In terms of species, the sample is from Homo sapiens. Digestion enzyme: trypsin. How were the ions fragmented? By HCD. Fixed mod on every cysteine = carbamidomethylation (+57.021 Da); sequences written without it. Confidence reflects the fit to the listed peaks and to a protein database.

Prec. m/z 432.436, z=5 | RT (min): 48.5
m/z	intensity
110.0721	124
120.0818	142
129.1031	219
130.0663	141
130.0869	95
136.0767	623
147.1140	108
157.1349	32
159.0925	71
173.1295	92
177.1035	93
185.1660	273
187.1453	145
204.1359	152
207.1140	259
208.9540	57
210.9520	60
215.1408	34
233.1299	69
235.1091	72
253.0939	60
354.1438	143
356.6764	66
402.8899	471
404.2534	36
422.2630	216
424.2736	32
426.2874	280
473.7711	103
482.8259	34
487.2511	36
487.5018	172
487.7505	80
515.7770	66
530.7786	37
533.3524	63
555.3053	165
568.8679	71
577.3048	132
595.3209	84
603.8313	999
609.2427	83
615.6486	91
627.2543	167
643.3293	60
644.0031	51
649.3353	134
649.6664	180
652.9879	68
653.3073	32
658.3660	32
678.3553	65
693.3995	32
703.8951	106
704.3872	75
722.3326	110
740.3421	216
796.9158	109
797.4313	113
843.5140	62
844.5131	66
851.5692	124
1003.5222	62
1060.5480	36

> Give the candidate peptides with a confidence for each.
VLTDHWSIPYKREESLGK
Probability: 0.99
Not ruled out: nothing close

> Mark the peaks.
110.07 imm(H); 129.10 y1-18; 130.09 y1-17; 136.08 imm(Y); 147.11 y1; 159.09 imm(W); 185.17 a2; 187.15 internal LT-28; 204.14 y2; 215.14 internal LT; 253.09 internal DH; 354.14 internal TDH; 402.89 y10^3+; 404.25 y4; 473.77 y8^2+; 555.31 y9^2+; 577.30 y14^3+; 595.32 y10-17^2+; 603.83 y10^2+; 615.65 y15^3+; 649.34 y16^3+; 649.67 y16^3+ isotope; 703.90 y12^2+

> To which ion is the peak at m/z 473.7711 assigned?
Peak at m/z 473.7711, assigned y8^2+: the last 8 residues (KREESLGK), charge 2+.